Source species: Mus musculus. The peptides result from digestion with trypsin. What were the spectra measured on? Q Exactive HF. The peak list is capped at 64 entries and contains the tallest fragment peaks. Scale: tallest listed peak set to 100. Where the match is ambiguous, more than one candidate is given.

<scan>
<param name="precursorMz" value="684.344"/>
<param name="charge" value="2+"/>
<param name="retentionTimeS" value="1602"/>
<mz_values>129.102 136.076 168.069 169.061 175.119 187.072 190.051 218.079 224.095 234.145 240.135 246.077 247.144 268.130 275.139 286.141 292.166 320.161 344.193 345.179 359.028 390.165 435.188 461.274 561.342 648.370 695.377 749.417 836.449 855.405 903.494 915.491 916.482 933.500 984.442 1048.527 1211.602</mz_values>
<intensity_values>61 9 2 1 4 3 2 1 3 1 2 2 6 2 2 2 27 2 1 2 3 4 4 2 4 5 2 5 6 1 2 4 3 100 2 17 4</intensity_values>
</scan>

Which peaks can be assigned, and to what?
a1 = 129.102; Y immonium = 136.076; y1 = 175.119; PST-H2O internal = 268.130; PST internal = 286.141; a2 = 292.166; b2 = 320.161; y3-NH3 = 344.193; b3 = 435.188; y5 = 561.342; y6 = 648.370; y7 = 749.417; y8 = 836.449; y9-H2O = 915.491; y9-NH3 = 916.482; y9 = 933.500; y10 = 1048.527; y11 = 1211.602

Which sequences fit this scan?
[Carbamidomethyl]-VYDPSTSSLSVR [probable, 90%]

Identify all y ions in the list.
y1, y5, y6, y7, y8, y9, y10 and y11.

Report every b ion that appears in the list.
b2 and b3.